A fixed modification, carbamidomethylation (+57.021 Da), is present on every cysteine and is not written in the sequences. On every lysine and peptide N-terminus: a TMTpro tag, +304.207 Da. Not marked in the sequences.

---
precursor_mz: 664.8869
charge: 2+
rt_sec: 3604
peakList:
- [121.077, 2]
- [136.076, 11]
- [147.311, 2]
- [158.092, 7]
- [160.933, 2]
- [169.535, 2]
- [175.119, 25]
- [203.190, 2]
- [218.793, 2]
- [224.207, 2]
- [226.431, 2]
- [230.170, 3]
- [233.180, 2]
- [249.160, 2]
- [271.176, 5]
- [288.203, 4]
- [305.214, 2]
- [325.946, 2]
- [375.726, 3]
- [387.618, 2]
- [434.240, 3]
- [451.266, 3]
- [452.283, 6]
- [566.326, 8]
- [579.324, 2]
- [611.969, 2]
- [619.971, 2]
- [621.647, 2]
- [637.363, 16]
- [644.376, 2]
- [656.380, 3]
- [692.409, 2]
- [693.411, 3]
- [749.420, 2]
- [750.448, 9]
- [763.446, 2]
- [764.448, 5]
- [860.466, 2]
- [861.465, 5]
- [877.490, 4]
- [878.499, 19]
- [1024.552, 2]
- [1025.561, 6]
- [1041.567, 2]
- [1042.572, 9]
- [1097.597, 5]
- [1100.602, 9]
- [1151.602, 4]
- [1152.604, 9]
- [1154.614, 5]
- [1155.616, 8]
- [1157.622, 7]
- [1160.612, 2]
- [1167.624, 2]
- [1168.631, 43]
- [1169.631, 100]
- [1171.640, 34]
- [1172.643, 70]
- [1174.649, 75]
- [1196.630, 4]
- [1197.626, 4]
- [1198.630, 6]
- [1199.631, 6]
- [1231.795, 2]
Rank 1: FNALQYLR - 0.99
Modifications: only the fixed ones; Elemental formula: C56[13C]7H98N14[15N]2O15; Calculated monoisotopic mass: 1327.7573 Da; Cleavages seen: 7 of 7; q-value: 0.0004; Protein match: Lumican (LUM, P51884); Residues: 228-235; Order not shown by the fragments: none
Matched peaks: Y immonium = 136.076, y1-NH3 = 158.092, y1 = 175.119, y2-NH3 = 271.176, y2 = 288.203, intact tag = 305.214, y3-NH3 = 434.240, y3 = 451.266, b1 = 452.283, b2 = 566.326, y4 = 579.324, b3 = 637.363, y5 = 692.409, b4 = 750.448, y6 = 763.446, y7-NH3 = 860.466, y7 = 877.490, b5 = 878.499, b6 = 1041.567

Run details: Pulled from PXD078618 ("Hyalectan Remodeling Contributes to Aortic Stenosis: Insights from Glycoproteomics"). The sample was prepared from Homo sapiens. Glycoproteomic profiling of human aortic valve leaflets to study extracellular matrix and proteoglycan (hyalectan) remodeling in calcific aortic valve disease. Control valves from transplant donors were compared with noncalcified and calcified regions of diseased valves, multiplexed by TMTpro labelling with a pooled reference channel. Experimental condition: material: aortic valve leaflet; extract: guanidine HCl extract, glycopeptide enriched (HILIC-Z); multiplexed groups: control valve, noncalcified and calcified regions of diseased valve, pooled reference. Proteins were subjected to digestion with trypsin. Mass spectrometer Orbitrap Ascend, fragmentation HCD.